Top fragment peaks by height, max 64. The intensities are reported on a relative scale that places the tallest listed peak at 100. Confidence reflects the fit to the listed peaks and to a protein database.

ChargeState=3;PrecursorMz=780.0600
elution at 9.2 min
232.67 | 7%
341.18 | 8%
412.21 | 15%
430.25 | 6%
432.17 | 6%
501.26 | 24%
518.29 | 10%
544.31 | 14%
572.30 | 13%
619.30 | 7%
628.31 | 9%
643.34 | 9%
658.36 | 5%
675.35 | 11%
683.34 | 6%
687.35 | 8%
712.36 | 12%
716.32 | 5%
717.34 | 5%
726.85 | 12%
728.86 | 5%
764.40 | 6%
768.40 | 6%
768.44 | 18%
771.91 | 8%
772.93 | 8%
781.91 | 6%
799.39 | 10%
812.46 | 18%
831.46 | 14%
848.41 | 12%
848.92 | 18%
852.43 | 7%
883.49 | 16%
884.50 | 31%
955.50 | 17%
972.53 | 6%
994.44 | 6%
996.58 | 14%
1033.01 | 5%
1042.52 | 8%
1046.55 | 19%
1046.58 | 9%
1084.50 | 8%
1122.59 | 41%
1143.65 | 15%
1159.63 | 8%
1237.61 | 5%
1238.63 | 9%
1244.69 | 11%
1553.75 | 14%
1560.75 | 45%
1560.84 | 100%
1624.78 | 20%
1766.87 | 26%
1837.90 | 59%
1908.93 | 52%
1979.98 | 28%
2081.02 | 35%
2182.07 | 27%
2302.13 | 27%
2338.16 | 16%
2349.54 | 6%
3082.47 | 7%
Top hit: [Carbamidomethyl]-VTTAAAAAATSQDPEQHLTELR (80%) / anything else (20%)
Precursor neutral mass: 2337.158 Da
Peak labels: 1837.90 (y17+), 1908.93 (y18+), 1122.59 (y9+), 2081.02 (y20+), 1979.98 (y19+), 2182.07 (y21+), 1766.87 (y16+), 501.26 (b5+), 1624.78 (y14+), 768.44 (y6+), 2338.16 (precursor+), 412.21 (b4-H2O+), 1553.75 (y13+), 572.30 (b6+), 848.41 (y15++), 726.85 (y12++), 518.29 (y4+), 643.34 (b7+), 341.18 (b3-H2O+), 432.17 (internal TSQD), 683.34 (y11++), 1237.61 (y10+)

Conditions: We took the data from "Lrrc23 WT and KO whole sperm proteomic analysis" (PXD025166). The sample was sourced from Mus musculus. Protease for the digest: trypsin. The instrument in this experiment was timsTOF Pro.